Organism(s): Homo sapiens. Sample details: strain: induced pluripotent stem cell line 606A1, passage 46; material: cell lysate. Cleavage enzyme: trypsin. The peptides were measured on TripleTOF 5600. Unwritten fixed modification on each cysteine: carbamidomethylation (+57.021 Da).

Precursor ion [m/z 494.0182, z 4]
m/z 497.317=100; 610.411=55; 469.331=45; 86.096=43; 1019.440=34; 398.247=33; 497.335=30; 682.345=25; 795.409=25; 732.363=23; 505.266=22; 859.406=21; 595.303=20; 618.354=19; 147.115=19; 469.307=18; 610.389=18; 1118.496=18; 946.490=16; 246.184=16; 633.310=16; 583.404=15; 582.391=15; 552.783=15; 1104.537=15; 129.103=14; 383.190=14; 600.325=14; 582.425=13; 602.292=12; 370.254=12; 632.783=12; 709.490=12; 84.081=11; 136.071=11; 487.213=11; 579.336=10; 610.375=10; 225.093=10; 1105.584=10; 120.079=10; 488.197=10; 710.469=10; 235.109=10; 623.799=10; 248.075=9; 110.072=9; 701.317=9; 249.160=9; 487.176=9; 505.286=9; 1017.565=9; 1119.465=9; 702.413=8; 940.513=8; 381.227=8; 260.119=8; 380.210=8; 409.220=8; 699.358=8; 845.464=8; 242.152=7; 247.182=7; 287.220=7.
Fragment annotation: Imm-K-NH3 = 84.081, Imm-L/I = 86.096, Imm-H = 110.072, Imm-F = 120.079, y1-H2O = 129.103, y1 = 147.115, y2 = 246.184, b4(2+) = 249.160, a3 = 370.254, b3-NH3 = 381.227, b3 = 398.247, b4 = 497.317, b9-H2O(2+) = 505.286, y10(2+) = 552.783, y5 = 595.303, b5 = 610.411, y11-H2O(2+) = 623.799, y12(2+) = 682.345, y6 = 732.363, y7 = 845.464, y8 = 946.490
Likeliest peptide: RLQVIVCSATLHSFDVK, very strong, 99%
PTMs: only the fixed ones; Molecular formula: C87H145N25O25S; Calculated mass: 1972.0564 Da; Backbone bonds with an ion: 10 of 16; Protein: ATP-dependent RNA helicase DDX1 (DDX1, Q92499); Precursor neutral mass: 1972.044 Da